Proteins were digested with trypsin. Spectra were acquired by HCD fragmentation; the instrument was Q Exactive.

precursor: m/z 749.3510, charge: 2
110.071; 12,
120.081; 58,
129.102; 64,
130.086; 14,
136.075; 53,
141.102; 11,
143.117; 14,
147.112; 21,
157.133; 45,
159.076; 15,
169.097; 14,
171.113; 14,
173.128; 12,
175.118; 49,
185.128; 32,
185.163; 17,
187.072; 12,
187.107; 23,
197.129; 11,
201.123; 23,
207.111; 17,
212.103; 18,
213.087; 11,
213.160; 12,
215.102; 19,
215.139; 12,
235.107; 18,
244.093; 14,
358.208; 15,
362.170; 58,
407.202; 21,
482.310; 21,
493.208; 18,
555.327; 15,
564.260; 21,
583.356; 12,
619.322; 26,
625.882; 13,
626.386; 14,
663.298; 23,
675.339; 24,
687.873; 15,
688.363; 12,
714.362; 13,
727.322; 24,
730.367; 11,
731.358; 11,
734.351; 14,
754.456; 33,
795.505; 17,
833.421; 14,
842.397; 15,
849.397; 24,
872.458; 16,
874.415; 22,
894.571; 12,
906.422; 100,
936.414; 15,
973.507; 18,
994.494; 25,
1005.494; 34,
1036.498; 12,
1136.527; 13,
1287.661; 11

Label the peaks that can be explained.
[(175.118, "y1 +R"), (663.298, "y6"), (849.397, "y8 +VS"), (906.422, "y9 +G"), (1005.494, "y10 +V"), (1136.527, "y11 +M"), (215.102, "b2 +DV"), (362.170, "b3 +F"), (493.208, "b4 +M"), (730.367, "b7-H2O"), (874.415, "b9-H2O"), (187.107, "a2"), (120.081, "imm(F)")]

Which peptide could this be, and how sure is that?
DVFMVGVSGSTENR (prob. 99%)

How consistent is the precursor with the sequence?
Computed m/z 749.3537, giving -3.7 ppm error.

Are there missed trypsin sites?
Zero missed sites.